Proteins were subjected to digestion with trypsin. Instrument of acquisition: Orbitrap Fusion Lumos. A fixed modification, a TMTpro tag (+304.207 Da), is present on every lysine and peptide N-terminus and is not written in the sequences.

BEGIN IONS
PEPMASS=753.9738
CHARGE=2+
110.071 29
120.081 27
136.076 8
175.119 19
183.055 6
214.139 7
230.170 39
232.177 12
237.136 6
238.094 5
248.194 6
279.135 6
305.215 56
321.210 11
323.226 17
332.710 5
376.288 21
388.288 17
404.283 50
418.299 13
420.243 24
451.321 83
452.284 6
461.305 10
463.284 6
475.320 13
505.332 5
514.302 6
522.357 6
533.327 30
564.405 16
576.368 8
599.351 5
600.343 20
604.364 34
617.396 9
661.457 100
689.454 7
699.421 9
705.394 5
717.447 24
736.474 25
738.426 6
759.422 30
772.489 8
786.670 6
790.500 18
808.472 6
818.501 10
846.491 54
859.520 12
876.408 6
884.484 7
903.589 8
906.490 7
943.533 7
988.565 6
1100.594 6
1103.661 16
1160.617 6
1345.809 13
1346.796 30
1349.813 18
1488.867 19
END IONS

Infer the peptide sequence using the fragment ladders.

Precursor m/z = 753.9738, charge = 2+, neutral mass = 1505.933 Da.

For the y series, read from the C-terminus and start from water plus a proton (19.018):
y1 451.321: +432.303 = K(+304.21)
y2 564.405: +113.084 = L/I
y3 661.457: +97.052 = P
y4 790.500: +129.043 = E
y5 903.589: +113.089 = L/I
y7 1103.661: +200.072 = a gap (could be A + E, or C + P, in either order)
The last y ion falls 403.28 short of MH+, which corresponds to V with the terminal +304.21

Start at 1.007 (a proton) and follow the b series from the N-terminus:
b1 404.283: +403.276 = V with the terminal +304.21
b2 475.320: +71.037 = A
b3 604.364: +129.044 = E
b4 717.447: +113.083 = L/I
b5 846.491: +129.044 = E
Final b -> MH+ less water: 642.44 = a gap that this step does not resolve

The matched sequence, VAELEPLK, has a theoretical mass of 1505.931 Da. These steps cannot tell L from I.

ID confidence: secure, 99%
Interpreted peaks: 661.457: y3, 451.321: y1, 305.215: whole tag, 846.491: b5, 404.283: b1, 604.364: b3, 717.447: b4, 376.288: a1, 790.500: y4, 1103.661: y7, 564.405: y2, 475.320: b2, 818.501: a5, 903.589: y5, 772.489: y4-H2O, 576.368: a3, 689.454: a4